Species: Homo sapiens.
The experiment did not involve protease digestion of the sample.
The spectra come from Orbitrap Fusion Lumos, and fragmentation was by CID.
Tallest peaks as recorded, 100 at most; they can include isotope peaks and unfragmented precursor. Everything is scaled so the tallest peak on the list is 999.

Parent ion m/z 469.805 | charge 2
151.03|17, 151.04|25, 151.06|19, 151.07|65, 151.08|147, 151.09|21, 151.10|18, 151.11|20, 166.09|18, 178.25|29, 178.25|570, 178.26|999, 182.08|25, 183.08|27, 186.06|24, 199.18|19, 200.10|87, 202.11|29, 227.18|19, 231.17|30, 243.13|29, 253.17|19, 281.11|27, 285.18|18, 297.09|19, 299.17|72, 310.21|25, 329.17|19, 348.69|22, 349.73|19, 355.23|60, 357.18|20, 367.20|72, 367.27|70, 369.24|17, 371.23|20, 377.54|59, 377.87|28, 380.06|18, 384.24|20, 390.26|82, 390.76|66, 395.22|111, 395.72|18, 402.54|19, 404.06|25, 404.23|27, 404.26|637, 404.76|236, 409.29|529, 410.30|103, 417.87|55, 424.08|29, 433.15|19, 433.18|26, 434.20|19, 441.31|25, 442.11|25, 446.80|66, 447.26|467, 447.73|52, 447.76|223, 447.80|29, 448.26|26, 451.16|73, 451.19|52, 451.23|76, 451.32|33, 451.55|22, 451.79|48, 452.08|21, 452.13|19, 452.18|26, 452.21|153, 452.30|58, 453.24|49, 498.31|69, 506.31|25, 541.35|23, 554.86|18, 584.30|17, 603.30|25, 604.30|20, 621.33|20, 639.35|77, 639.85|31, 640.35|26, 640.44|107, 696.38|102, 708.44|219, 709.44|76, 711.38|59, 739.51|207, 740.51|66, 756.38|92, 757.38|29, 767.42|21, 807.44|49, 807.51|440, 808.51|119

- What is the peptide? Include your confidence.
  AQVKAPLVL
Estimated probability: 0.99
Alternative assignments: -

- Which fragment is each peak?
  [(231.17, "y2"), (441.31, "y4"), (640.44, "y6"), (739.51, "y7"), (200.10, "b2"), (299.17, "b3"), (498.31, "b5"), (708.44, "b7"), (807.51, "b8"), (404.26, "b8++"), (183.08, "b2-NH3"), (310.21, "internal PLV"), (404.76, "b8++ isotope"), (709.44, "b7 isotope"), (740.51, "y7 isotope"), (808.51, "b8 isotope")]

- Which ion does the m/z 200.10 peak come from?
  m/z 200.10 is b2: the first 2 residues (AQ), charge 1+.

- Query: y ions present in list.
  y2, y4, y6 and y7.